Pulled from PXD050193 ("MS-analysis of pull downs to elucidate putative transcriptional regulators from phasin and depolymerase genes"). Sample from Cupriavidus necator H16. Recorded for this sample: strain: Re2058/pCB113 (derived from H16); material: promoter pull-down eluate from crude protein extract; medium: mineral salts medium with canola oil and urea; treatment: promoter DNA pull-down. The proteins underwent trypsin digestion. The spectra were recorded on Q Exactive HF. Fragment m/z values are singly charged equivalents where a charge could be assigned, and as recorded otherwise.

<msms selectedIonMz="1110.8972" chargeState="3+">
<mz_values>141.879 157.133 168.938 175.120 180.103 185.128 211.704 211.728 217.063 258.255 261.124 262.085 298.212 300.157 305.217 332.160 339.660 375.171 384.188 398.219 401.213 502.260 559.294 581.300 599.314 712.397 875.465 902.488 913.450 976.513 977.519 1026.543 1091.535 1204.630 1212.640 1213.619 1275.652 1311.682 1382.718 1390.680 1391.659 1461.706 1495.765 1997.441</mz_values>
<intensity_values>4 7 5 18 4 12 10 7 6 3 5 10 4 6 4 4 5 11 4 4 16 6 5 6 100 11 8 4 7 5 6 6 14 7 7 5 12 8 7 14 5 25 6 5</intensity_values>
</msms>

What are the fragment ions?
175.120 = y1 +R; 401.213 = y3 +PE; 502.260 = y4 +T; 300.157 = y5++ +P; 712.397 = y6 +I; 875.465 = y7 +Y; 976.513 = y8 +T; 1091.535 = y9 +D; 1204.630 = y10 +L; 1275.652 = y11 +A; 1390.680 = y12 +D; 1461.706 = y13 +A; 185.128 = b2 +LA; 298.212 = b3 +L; 599.314 = b6 +EGD; 913.450 = b9 +KGE; 1026.543 = b10 +L; 1311.682 = b13 +GEV; 1382.718 = b14 +A; 384.188 = y3-NH3; 581.300 = b6-H2O; 157.133 = a2; 261.124 = int. IM[Oxidation]; 262.085 = int. M[Oxidation]N; 375.171 = int. IM[Oxidation]N; 977.519 = y8 iso1

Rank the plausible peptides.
{"LALEGDKGELGEVAIM[Oxidation]NLADALDTYIPTPER": "99%"}

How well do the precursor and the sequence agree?
m/z calculated: 1110.8973. Resulting error: -0.1 ppm.

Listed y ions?
y1, y3, y4, y5, y6, y7, y8, y9, y10, y11, y12 and y13.

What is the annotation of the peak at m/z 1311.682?
The signal at m/z 1311.682 corresponds to b13, namely the first 13 residues (LALEGDKGELGEV), charge 1+.

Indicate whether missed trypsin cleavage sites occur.
1, located after K7.